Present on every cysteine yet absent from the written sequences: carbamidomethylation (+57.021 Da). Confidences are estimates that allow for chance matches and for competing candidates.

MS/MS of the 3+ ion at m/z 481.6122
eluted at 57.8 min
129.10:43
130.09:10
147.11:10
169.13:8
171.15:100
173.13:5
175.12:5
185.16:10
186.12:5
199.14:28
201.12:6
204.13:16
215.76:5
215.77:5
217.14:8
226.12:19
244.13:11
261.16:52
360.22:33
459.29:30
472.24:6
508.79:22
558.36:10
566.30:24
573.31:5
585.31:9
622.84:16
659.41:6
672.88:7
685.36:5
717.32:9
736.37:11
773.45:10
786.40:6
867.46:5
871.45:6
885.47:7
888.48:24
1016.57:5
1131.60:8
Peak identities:
147.11 y1
204.13 y2
261.16 y3
360.22 y4
459.29 y5
558.36 y6
659.41 y7
773.45 y8
888.48 y9
1016.57 y10
508.79 y10 2+
1131.60 y11
566.30 y11 2+
622.84 y12 2+
199.14 b2
885.47 b8
129.10 y1-H2O
130.09 y1-NH3
186.12 y2-H2O
244.13 y3-NH3
871.45 y9-NH3
867.46 b8-H2O
171.15 a2
173.13 internal TV-CO
201.12 internal TV
472.24 internal IDKD
Call: VVIDKDNTVVVGGK
Est. probability: 0.99
Calculated monoisotopic mass: 1441.8140 Da
Share of listed intensity explained: 82%
Backbone bonds with an ion: 12 of 13
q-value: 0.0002
Measured neutral mass: 1441.815 Da

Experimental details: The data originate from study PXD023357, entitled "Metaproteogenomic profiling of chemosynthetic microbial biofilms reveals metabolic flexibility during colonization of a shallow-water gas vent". The protease used was trypsin.